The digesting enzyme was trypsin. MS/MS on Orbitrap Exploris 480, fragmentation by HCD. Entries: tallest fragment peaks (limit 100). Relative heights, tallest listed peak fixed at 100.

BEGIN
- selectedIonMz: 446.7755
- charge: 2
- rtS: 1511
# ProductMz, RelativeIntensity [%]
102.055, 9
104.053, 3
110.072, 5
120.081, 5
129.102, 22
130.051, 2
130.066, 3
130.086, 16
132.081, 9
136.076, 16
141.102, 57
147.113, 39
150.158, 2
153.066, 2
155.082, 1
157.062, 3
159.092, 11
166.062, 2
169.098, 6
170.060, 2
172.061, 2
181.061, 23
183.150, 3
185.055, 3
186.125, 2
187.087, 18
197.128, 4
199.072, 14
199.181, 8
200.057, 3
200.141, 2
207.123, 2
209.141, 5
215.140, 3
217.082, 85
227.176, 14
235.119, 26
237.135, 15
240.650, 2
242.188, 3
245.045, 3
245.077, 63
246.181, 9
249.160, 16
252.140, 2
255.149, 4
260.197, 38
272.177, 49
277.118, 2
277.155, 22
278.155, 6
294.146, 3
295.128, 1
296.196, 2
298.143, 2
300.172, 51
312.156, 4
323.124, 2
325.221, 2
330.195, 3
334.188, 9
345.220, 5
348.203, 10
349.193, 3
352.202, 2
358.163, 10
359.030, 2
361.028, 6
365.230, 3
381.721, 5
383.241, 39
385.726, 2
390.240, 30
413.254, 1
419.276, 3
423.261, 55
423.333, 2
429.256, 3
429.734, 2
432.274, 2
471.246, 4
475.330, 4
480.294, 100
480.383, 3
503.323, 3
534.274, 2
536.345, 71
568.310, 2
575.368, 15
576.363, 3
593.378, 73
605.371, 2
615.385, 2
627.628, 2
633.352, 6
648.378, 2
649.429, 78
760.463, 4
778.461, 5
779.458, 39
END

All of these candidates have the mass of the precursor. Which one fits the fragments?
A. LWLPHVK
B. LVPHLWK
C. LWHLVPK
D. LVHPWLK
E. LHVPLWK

The answer is A. Matched ions (b and y): 9 for A, 2 for B, 4 for C, 4 for D and 2 for E.

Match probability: 0.99
Fragment assignments: 110.072 (Imm-H); 129.102 (y1-H2O); 130.086 (y1-NH3); 147.113 (y1); 159.092 (Imm-W); 240.650 (y4++); 246.181 (y2); 272.177 (a2); 300.172 (b2); 334.188 (PHV internal); 348.203 (LPH internal); 365.230 (y3-H2O); 381.721 (y6-NH3++); 383.241 (y3); 413.254 (b3); 480.294 (y4); 593.378 (y5); 779.458 (y6)